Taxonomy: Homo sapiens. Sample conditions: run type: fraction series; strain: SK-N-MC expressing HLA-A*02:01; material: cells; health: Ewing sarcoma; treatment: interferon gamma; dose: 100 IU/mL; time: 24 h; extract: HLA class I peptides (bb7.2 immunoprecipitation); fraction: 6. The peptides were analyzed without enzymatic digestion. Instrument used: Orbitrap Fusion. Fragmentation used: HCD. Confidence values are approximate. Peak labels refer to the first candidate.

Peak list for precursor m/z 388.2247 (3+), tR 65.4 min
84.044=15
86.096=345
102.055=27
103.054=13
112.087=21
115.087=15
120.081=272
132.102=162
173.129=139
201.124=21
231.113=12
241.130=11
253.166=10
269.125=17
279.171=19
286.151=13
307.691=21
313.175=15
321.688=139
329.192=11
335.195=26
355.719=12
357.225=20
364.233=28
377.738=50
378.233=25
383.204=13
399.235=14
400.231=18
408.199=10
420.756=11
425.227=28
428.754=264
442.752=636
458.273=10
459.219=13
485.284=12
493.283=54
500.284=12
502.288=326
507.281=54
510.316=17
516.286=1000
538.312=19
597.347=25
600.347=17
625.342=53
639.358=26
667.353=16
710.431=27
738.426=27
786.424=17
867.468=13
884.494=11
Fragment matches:
m/z 132.102: y1 +L
m/z 279.171: y2 +F
m/z 538.312: y8^2
m/z 201.124: b2 +SL
m/z 357.225: b3 +R
m/z 321.688: b5^2 +ER
m/z 378.233: b6^2 +I
m/z 884.494: b7 +E
m/z 442.752: b7^2
m/z 516.286: b8^2 +F
m/z 625.342: b5-NH3
m/z 313.175: b5-NH3^2
m/z 738.426: b6-NH3
m/z 867.468: b7-NH3
m/z 507.281: b8-H2O^2
m/z 173.129: a2
m/z 286.151: internal RE
m/z 399.235: internal LRE
m/z 84.044: E-H2O immonium
m/z 86.096: L/I immonium
m/z 102.055: E immonium
m/z 112.087: R-NH3 immonium
m/z 120.081: F immonium
Rank 1: SLRERIEFL (high)
Chemical formula: C52H87N15O15
Error: +1.4 ppm
Explained intensity: 73%
Cleavages seen: 7 of 8
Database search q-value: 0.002
Protein match: Insulin receptor (INSR, P06213)
Residues: 1064-1072
Protein's organism: Homo sapiens
Neutral mass: 1161.652 Da
Residues the ladder does not order: E4-R5